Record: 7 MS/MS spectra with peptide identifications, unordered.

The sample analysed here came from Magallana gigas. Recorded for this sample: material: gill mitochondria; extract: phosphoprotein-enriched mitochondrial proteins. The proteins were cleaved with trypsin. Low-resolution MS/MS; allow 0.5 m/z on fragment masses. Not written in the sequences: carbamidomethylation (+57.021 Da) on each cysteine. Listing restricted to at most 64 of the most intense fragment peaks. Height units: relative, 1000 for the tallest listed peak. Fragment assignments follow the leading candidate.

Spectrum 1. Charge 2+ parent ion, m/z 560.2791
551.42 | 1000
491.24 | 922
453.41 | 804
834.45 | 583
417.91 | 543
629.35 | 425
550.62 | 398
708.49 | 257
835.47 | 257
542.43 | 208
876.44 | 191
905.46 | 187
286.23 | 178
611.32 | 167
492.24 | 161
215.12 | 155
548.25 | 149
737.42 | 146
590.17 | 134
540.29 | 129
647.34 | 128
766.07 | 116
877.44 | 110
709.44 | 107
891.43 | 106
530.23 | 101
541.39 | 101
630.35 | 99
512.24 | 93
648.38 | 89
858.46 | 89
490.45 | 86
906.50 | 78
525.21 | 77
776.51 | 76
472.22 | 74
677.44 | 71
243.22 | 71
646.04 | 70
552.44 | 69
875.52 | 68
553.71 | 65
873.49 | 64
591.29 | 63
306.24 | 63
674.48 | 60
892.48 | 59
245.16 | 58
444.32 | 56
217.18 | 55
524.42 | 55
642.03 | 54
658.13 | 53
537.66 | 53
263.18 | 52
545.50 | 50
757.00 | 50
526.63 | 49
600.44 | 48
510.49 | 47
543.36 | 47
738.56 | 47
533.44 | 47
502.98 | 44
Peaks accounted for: 491.24 (y4) | 590.17 (y5 +V) | 737.42 (y6 +F) | 834.45 (y7 +P) | 417.91 (y7 2+) | 905.46 (y8 +A) | 453.41 (y8 2+) | 215.12 (b2 +VD) | 286.23 (b3 +A) | 530.23 (b5 +PF) | 629.35 (b6 +V) | 512.24 (b5-H2O) | 611.32 (b6-H2O) | 708.49 (b7-H2O) | 551.42 (precursor-H2O 2+) | 492.24 (y4 isotope) | 591.29 (y5 isotope) | 630.35 (b6 isotope) | 709.44 (b7-H2O isotope) | 738.56 (y6 isotope) | 835.47 (y7 isotope) | 906.50 (y8 isotope)
Sequences that fit:
1) VDAPFVPSCK (secure, 99%)
Bond coverage: 5 of 9

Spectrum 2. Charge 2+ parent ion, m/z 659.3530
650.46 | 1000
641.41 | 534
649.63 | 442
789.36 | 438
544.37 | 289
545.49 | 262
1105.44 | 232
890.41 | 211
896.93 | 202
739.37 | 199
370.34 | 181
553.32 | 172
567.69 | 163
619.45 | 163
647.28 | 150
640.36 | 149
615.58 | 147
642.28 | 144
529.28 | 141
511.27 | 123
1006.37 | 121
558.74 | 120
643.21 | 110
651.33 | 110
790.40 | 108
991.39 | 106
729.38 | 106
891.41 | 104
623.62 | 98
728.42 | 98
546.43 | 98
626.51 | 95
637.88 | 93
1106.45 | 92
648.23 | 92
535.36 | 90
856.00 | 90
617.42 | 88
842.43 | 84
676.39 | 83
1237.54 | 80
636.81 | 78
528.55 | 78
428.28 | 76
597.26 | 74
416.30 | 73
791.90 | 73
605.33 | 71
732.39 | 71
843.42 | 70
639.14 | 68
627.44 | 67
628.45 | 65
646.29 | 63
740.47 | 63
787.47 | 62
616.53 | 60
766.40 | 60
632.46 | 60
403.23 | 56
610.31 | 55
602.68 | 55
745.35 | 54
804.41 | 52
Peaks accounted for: 403.23 (y3 +EVR) | 617.42 (y5 +TL) | 732.39 (y6 +D) | 789.36 (y7 +G) | 890.41 (y8 +T) | 991.39 (y9 +T) | 1105.44 (y10 +N) | 553.32 (y10 2+) | 602.68 (y11 2+ +V) | 428.28 (b4) | 529.28 (b5 +T) | 511.27 (b5-H2O) | 650.46 (precursor-H2O 2+) | 790.40 (y7 isotope) | 891.41 (y8 isotope) | 1106.45 (y10 isotope)
Sequences that fit:
1) IVNTTGDTLEVR (secure, 99%)
Bond coverage: 8 of 11

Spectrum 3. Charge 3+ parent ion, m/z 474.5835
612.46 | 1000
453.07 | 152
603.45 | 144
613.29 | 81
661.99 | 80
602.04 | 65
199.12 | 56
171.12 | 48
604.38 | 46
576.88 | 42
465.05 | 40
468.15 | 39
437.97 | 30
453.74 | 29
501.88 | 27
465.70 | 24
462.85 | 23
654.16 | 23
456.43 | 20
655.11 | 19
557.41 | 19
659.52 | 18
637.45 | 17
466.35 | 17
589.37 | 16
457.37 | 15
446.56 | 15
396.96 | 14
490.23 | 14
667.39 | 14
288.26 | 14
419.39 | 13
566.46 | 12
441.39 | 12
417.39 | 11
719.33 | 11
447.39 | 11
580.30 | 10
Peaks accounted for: 462.85 (y7 2+) | 576.88 (y9 2+ +NN) | 612.46 (y10 2+ +A) | 661.99 (y11 2+ +V) | 199.12 (b2 +VV) | 453.74 (y7-H2O 2+) | 603.45 (y10-H2O 2+) | 171.12 (a2)
Sequences that fit:
1) VVANNKESYELR (secure, 99%)
Bond coverage: 4 of 11

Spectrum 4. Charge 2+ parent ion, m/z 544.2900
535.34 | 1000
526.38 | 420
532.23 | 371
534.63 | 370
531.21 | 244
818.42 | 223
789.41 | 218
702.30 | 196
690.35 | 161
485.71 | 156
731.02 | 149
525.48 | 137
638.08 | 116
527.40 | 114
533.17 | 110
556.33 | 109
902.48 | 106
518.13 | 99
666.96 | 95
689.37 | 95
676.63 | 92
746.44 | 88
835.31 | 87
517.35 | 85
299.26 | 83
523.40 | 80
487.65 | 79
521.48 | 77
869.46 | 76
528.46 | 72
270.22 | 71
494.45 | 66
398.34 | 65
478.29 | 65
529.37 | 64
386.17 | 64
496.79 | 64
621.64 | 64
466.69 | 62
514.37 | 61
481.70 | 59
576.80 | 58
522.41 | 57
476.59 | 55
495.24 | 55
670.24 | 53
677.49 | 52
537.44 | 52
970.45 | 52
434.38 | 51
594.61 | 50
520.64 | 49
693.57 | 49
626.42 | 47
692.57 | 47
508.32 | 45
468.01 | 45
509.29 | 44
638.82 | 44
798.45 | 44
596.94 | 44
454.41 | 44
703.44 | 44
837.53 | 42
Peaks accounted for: 532.23 (y5) | 690.35 (y7 +GT) | 818.42 (y8 +Q) | 270.22 (b3 +GIV) | 398.34 (b4 +Q) | 556.33 (b6 +GT) | 670.24 (b7 +N) | 798.45 (b8 +Q) | 869.46 (b9 +A) | 970.45 (b10 +T) | 514.37 (y5-H2O) | 535.34 (precursor-H2O 2+) | 533.17 (y5 isotope)
Sequences that fit:
1) GIVQGTNQATV (secure, 99%)
Bond coverage: 7 of 10 | Protein: Mitochondria-eating protein (A0A8W8KVY6) | Protein's organism: Magallana gigas

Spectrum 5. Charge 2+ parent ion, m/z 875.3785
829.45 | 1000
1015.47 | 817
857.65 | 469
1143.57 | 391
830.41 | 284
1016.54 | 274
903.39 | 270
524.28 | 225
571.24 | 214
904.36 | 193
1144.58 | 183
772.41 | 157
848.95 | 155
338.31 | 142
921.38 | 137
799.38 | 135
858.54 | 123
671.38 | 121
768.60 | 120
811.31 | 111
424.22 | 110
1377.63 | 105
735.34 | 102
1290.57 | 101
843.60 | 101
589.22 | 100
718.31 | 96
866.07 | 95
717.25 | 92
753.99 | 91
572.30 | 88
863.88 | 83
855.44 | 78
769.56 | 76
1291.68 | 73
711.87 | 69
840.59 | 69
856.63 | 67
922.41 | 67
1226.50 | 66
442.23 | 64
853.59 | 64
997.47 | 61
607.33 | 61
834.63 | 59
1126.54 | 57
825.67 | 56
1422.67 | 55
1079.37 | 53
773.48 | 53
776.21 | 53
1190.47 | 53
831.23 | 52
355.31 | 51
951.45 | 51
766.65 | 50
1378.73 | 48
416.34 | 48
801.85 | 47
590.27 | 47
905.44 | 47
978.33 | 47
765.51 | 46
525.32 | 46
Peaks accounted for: 338.31 (y2 +YR) | 524.28 (y4 +SV) | 671.38 (y5 +M[Oxidation]) | 772.41 (y6 +T) | 829.45 (y7 +G) | 1015.47 (y8 +W) | 1143.57 (y9 +Q) | 1290.57 (y10 +F) | 1377.63 (y11 +S) | 753.99 (y12 2+ +E) | 607.33 (b5) | 735.34 (b6 +Q) | 921.38 (b7 +W) | 978.33 (b8 +G) | 1079.37 (b9 +T) | 1226.50 (b10 +M[Oxidation]) | 997.47 (y8-H2O) | 1126.54 (y9-NH3) | 801.85 (y13-H2O 2+) | 442.23 (b4-H2O) | 589.22 (b5-H2O) | 717.25 (b6-H2O) | 718.31 (b6-NH3) | 903.39 (b7-H2O) | 525.32 (y4 isotope) | 773.48 (y6 isotope) | 830.41 (y7 isotope) | 922.41 (b7 isotope) | 1016.54 (y8 isotope) | 1144.58 (y9 isotope) | 1291.68 (y10 isotope) | 1378.73 (y11 isotope)
Sequences that fit:
1) ENESFQWGTM[Oxidation]SVYR (secure, 99%)
Bond coverage: 10 of 13

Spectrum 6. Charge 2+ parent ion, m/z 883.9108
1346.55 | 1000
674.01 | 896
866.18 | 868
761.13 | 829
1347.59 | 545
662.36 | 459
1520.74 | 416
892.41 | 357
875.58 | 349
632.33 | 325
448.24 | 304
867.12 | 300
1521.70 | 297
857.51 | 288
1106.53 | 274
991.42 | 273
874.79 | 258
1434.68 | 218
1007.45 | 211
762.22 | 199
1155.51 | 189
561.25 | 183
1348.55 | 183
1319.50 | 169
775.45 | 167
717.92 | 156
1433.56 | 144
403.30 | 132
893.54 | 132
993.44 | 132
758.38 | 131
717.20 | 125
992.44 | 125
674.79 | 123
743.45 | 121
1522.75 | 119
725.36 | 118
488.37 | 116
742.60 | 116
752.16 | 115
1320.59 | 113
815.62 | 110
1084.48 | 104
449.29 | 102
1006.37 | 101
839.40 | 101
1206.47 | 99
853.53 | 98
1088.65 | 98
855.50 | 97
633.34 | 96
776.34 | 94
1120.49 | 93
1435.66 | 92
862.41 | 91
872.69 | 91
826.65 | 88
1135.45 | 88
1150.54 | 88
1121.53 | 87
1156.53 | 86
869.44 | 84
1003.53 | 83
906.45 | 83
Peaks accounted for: 448.24 (y4) | 561.25 (y5 +I) | 632.33 (y6 +A) | 892.41 (y8 +ME) | 991.42 (y9 +V) | 1120.49 (y10 +E) | 1346.55 (y12 +PE) | 674.01 (y12 2+) | 1433.56 (y13 +S) | 1520.74 (y14 +S) | 1006.37 (b9) | 1135.45 (b10 +E) | 1206.47 (b11 +A) | 1319.50 (b12 +I) | 1434.68 (b13 +D) | 743.45 (y7-H2O) | 403.30 (b4-H2O) | 758.38 (b7-H2O) | 857.51 (b8-H2O) | 761.13 (y14 2+ or y7) | 874.79 (precursor-H2O 2+) | 449.29 (y4 isotope) | 633.34 (y6 isotope) | 893.54 (y8 isotope) | 992.44 (y9 isotope) | 1320.59 (b12 isotope) | 1347.59 (y12 isotope) | 1435.66 (b13 isotope) | 1521.70 (y14 isotope)
Sequences that fit:
1) FVSSPEEVMEAIDEGK (secure, 99%)
Bond coverage: 11 of 15

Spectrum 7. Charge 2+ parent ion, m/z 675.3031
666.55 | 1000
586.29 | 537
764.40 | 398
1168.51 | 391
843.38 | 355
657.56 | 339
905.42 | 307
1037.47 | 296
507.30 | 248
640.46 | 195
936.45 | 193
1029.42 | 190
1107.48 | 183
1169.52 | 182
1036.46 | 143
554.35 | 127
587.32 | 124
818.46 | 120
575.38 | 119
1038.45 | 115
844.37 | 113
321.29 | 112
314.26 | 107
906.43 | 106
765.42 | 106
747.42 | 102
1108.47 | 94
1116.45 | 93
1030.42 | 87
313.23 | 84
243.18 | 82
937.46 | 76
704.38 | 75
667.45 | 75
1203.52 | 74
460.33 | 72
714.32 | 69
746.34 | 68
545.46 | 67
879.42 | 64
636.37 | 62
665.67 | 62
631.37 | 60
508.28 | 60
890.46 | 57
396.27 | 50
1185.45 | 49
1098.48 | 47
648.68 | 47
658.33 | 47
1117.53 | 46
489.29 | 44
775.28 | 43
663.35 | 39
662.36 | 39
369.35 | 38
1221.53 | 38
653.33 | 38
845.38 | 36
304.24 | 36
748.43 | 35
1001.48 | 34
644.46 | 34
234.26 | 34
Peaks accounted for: 304.24 (y2 +ER) | 460.33 (y4 +GV) | 575.38 (y5 +D) | 704.38 (y6 +E) | 818.46 (y7 +N) | 905.42 (y8 +S) | 1036.46 (y9 +M) | 1107.48 (y10 +A) | 554.35 (y10 2+) | 243.18 (b2 +LE) | 314.26 (b3 +A) | 775.28 (b7) | 890.46 (b8 +D) | 1029.42 (b10-NH3) | 747.42 (a7) | 666.55 (precursor-H2O 2+) | 906.43 (y8 isotope) | 1030.42 (b10-NH3 isotope) | 1108.47 (y10 isotope)
Sequences that fit:
1) LEAMSNEDGVER (secure, 99%)
Bond coverage: 8 of 11